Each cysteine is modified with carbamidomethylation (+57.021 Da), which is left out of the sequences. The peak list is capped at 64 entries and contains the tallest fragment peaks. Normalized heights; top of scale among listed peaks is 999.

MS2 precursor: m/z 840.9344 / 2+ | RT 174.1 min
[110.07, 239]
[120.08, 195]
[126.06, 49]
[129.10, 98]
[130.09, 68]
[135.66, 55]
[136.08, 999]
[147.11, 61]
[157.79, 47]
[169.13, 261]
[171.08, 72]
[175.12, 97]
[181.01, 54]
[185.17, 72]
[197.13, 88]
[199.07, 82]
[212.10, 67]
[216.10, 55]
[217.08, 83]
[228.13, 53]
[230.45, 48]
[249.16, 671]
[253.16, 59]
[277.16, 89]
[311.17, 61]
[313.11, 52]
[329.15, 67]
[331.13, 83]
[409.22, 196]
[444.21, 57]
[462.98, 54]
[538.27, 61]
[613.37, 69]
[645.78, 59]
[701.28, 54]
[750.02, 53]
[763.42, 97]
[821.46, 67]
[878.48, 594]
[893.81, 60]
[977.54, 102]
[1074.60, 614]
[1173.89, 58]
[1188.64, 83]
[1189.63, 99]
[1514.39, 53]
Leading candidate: YLN[+0.9840]TNPVGGLLEYAR
Posterior probability: 0.60
Other possibilities: YLNTN[+0.9840]PVGGLLEYAR [0.35]
These differ only in where the modification sits.
Protein match: Double-stranded RNA-specific adenosine deaminase (ADAR, P55265) | Position in protein: 722-736 | Taxon: Homo sapiens
Peak annotations (best match):
m/z 136.08: Y immonium
m/z 169.13: internal-PV-CO
m/z 175.12: y1
m/z 197.13: internal-PV
m/z 199.07: internal-N[+0.9840]T-H2O
m/z 212.10: internal-NP
m/z 216.10: internal-TN
m/z 217.08: internal-N[+0.9840]T
m/z 249.16: a2
m/z 277.16: b2
m/z 311.17: internal-NPV
m/z 313.11: internal-N[+0.9840]TN-H2O
m/z 331.13: internal-N[+0.9840]TN
m/z 409.22: y3
m/z 444.21: internal-LN[+0.9840]TN
m/z 538.27: y4
m/z 821.46: y7
m/z 878.48: y8
m/z 977.54: y9
m/z 1074.60: y10
m/z 1188.64: y11

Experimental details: The sample is from Homo sapiens. Proteins were proteolysed with trypsin. Fragmentation method: HCD.